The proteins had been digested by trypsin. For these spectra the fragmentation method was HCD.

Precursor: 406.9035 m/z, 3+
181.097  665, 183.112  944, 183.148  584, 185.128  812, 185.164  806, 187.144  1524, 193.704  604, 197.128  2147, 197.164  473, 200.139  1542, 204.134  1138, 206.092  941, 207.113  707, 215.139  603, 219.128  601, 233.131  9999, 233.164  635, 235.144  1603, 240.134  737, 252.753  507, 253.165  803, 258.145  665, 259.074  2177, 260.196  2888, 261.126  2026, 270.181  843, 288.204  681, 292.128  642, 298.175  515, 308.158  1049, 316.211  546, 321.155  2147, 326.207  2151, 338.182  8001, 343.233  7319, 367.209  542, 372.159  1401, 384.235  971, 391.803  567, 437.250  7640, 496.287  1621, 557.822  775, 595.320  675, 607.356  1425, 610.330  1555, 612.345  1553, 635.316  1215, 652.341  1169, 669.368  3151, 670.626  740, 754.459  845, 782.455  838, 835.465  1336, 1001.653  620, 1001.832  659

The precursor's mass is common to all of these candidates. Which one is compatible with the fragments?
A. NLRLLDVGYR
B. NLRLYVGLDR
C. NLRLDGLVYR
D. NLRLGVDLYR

Selected: C, NLRLDGLVYR. b and y ions that find a matching peak: 4 for A, 3 for B, 10 for C and 4 for D.

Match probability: 99%
Interpreted peaks: 338.182 y2, 437.250 y3, 669.368 b6, 321.155 y2-NH3, 496.287 y8 2+, 612.345 b5, 200.139 a2, 607.356 y5, 835.465 y7, 652.341 b6-NH3, 384.235 b3, 754.459 a7, 270.181 internal-GLV, 782.455 b7, 595.320 b5-NH3, 219.128 y3 2+, 367.209 b3-NH3